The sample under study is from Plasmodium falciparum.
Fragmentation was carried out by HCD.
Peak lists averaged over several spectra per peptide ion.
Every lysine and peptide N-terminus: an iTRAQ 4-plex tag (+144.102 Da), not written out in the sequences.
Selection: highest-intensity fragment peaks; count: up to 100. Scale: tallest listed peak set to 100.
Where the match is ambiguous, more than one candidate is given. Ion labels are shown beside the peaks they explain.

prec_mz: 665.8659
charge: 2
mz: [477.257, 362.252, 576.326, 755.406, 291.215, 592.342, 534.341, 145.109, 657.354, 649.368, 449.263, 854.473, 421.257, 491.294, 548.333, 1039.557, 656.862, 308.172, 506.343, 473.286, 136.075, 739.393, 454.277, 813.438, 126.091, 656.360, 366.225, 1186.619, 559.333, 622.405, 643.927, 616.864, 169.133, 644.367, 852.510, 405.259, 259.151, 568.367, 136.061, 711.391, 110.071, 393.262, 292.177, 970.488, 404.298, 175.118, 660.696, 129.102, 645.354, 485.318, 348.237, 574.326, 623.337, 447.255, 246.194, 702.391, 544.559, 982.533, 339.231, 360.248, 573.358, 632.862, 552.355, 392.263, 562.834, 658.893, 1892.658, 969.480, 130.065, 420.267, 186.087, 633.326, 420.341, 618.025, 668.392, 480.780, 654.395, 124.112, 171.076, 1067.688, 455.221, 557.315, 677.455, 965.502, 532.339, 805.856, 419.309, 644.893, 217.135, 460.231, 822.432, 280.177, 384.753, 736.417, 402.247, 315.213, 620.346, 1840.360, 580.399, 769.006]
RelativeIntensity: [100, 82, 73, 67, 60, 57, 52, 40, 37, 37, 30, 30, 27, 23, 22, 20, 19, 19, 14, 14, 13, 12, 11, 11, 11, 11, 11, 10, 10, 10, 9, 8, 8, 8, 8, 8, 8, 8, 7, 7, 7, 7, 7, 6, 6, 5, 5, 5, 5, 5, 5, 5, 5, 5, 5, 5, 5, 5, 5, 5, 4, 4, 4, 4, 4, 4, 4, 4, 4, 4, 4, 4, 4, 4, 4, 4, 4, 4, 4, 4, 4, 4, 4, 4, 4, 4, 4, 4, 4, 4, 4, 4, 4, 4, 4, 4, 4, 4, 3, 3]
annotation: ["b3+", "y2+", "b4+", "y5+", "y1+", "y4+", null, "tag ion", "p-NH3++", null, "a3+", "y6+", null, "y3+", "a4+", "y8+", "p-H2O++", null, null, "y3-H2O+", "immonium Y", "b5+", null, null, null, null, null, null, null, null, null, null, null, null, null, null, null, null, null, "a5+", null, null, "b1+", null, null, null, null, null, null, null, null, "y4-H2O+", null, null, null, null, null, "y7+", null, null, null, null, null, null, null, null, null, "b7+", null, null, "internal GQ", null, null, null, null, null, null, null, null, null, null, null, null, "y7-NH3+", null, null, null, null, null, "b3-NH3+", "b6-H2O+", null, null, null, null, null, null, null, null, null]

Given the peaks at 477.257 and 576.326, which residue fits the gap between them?
Gap of 99.069 observed, consistent with residue mass 99.068 for valine (V).

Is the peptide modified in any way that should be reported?
No, none.

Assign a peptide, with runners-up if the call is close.
* FGQVYTEAK: confident, 99%

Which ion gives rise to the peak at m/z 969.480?
m/z 969.480 is identified as b7+, representing the first 7 residues (FGQVYTE), charge 1+.

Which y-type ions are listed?
y1, y2, y3, y4, y5, y6, y7 and y8.